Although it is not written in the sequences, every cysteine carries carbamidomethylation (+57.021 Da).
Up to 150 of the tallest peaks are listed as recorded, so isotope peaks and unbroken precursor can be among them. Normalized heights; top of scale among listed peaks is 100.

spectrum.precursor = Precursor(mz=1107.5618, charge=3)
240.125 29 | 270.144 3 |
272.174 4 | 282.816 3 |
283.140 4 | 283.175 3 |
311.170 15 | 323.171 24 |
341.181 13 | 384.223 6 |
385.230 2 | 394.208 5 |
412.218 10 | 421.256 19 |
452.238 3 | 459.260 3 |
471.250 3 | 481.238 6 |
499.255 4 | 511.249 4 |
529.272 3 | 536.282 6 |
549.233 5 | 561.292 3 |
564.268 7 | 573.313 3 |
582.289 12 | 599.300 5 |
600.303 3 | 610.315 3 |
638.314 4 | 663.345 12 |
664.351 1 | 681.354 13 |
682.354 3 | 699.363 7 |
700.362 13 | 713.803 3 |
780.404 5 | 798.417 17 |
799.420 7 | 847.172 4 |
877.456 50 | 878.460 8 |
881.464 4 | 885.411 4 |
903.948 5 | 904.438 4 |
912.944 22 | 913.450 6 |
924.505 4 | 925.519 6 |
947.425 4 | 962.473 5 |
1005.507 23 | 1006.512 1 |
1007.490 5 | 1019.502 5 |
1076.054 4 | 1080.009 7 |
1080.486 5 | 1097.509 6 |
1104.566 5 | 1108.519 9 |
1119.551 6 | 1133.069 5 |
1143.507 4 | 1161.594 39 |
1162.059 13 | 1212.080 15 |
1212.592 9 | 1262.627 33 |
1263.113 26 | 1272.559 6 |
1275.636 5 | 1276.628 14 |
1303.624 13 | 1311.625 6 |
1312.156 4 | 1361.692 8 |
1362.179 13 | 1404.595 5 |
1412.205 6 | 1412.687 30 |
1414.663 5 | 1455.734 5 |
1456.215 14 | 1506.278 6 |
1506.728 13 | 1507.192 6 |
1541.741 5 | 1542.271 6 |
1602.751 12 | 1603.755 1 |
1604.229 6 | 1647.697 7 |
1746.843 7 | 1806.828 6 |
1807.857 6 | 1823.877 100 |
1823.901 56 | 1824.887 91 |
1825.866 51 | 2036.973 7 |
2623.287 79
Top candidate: APAATSTVVTTGGGINVPGQEHNGVQPLMDFVR
Reliability: 99%
Molecular formula: C143H230N42O47S
Calculated mass: 3319.6619 Da
Error: +0.5 ppm
Explained intensity: 47%
From protein: Cytoplasmic dynein 1 intermediate chain 2 (SMACR_04637, A0A8S9A4H4)
Taxon: Sordaria macrospora
Measured neutral mass: 3319.664 Da
Residues the ladder does not order: A1-A4, T7-V8, T10-I15, N16-V17, P18-Q20, L28-M29, F31-R33
Annotated peaks:
283.140  internal PGQ
283.175  a4
311.170  b4
341.181  internal PAAT
384.223  a5
385.230  a5 13C
394.208  b5-H2O
412.218  b5
421.256  y3
471.250  a6
481.238  b6-H2O
499.255  b6
536.282  y4
582.289  b7-H2O
638.314  y11++
681.354  b8-H2O
682.354  b8-H2O 13C
699.363  b8
780.404  y6
798.417  b9
799.420  b9 13C
877.456  y7
878.460  y7 13C
881.464  b10-H2O
903.948  y16-NH3++
1005.507  y8
1006.512  y8 13C
1104.566  y9
1161.594  y10
1262.627  b27-NH3++
1275.636  y11
1311.625  y25++
1412.687  y12
1541.741  y13
1806.828  y16-NH3
1823.877  y16
1824.887  y16 13C
2036.973  y18

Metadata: The sample analysed here came from Sordaria macrospora. Recorded for this sample: strain: R19027 (wild type); genotype: wild type; genome: PRJNA391581; material: mycelium; time: 7 days; medium: BMM liquid medium; method: trypsin digestion, pH 8. Enzyme used for proteolysis: trypsin.